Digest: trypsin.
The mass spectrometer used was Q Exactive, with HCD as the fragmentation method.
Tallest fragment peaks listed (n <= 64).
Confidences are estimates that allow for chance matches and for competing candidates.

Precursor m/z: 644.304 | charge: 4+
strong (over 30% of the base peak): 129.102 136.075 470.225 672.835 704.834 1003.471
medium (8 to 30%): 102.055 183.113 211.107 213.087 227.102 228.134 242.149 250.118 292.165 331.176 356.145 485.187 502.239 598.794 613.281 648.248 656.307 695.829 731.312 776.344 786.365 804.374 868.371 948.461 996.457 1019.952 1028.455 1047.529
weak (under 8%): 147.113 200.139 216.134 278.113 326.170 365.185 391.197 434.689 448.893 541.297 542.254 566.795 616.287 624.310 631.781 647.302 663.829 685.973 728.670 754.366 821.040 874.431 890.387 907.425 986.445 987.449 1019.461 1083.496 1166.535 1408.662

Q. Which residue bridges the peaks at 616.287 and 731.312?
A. Observed difference: 115.025. Matching residue: asparagine (N) with deamidation. Residue mass: 115.027.

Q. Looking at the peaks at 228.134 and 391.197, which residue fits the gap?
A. The gap equals 163.063 and corresponds to tyrosine (Y), which has a residue mass of 163.063.

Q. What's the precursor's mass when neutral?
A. By the relation M = (m/z − 1.00728) × 4, M is 2573.187 Da.

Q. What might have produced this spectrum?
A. LNYKPEEEYPDLSKHN(+0.98)NHM(+15.99)AK
Certainty: 90%
Lower-ranked matches: LNYKPEEEYPDLSKHNN(+0.98)HM(+15.99)AK 10%

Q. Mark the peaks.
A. 147.113 [y1], 365.185 [y3], 502.239 [y4], 616.287 [y5], 731.312 [y6], 868.371 [y7], 434.689 [y7++], 996.457 [y8], 1083.496 [y9], 542.254 [y9++], 598.794 [y10++], 656.307 [y11++], 1408.662 [y12], 704.834 [y12++], 470.225 [y12+++], 786.365 [y13++], 1028.455 [y17++], 685.973 [y17+++], 728.670 [y18+++], 821.040 [y20+++], 228.134 [b2], 391.197 [b3], 874.431 [b7], 1003.471 [b8], 1166.535 [b9], 129.102 [y1-H2O], 804.374 [y7-CH4SO], 566.795 [y10-CH4SO++], 624.310 [y11-CH4SO++], 647.302 [y11-H2O++], 672.835 [y12-CH4SO++], 695.829 [y12-H2O++], 754.366 [y13-CH4SO++], 211.107 [b2-NH3], 986.445 [b8-NH3], 200.139 [a2], 213.087 [internal-PD], 216.134 [internal-SK], 227.102 [internal-PE], 250.118 [internal-NY-CO], 278.113 [internal-NY], 292.165 [internal-YK], 326.170 [internal-PDL], 356.145 [internal-PEE], 485.187 [internal-PEEE], 541.297 [internal-PDLSK], 648.248 [internal-PEEEY], 102.055 [immonium E], 136.075 [immonium Y], 987.449 [b8-NH3 iso1]

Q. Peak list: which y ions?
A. y1, y3, y4, y5, y6, y7, y8, y9, y10, y11, y12, y13, y17, y18 and y20.

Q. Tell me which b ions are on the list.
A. b2, b3, b7, b8 and b9.

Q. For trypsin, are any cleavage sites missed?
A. Cleavage was missed after K14, for a total of 1.